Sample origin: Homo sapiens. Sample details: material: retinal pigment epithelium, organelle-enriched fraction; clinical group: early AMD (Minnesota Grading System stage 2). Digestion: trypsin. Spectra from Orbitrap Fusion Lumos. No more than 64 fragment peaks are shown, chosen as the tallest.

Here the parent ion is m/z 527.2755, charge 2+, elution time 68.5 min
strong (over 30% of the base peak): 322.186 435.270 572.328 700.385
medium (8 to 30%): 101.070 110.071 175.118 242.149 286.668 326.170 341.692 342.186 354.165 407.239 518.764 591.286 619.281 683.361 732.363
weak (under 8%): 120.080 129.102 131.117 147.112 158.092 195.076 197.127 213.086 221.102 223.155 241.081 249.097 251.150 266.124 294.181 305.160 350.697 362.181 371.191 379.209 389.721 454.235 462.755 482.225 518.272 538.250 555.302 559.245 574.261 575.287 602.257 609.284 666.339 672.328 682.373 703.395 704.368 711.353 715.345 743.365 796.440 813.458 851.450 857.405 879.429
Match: (pyro)-QEIQHLFR [99%]
Mods: cyclisation to pyroglutamate on the N-terminus
Mass error: -3.7 ppm
Bond coverage: 6 of 7
Protein match: Dolichyl-diphosphooligosaccharide--protein glycosyltransferase subunit 2 (RPN2, P04844)
Species: Homo sapiens
Residues the ladder does not order: Q1-E2
Peak assignments: 101.070 (immonium Q), 110.071 (immonium H), 120.080 (immonium F), 158.092 (y1-NH3), 175.118 (y1), 213.086 (a2), 223.155 (internal HL-CO), 241.081 (b2), 242.149 (internal IQ), 251.150 (internal HL), 266.124 (internal QH), 286.668 (y4++), 305.160 (y2-NH3), 322.186 (y2), 326.170 (a3), 342.186 (y5-NH3++), 350.697 (y5++), 354.165 (b3), 371.191 (internal EIQ), 379.209 (internal IQH), 407.239 (y6++), 435.270 (y3), 462.755 (y7-H2O++), 482.225 (b4), 518.272 (parent-H2O++), 518.764 (parent-NH3++), 555.302 (y4-NH3), 572.328 (y4), 591.286 (a5), 602.257 (b5-NH3), 619.281 (b5), 683.361 (y5-NH3), 700.385 (y5), 704.368 (a6), 715.345 (b6-NH3), 732.363 (b6), 796.440 (y6-NH3), 879.429 (b7)
Probably co-isolated: TGREDIANLADEFK (3+), giving 147.112 (y1), 294.181 (y2), 538.250 (y4), 559.245 (b5), 609.284 (y5), 672.328 (b6), 743.365 (b7), 857.405 (b8)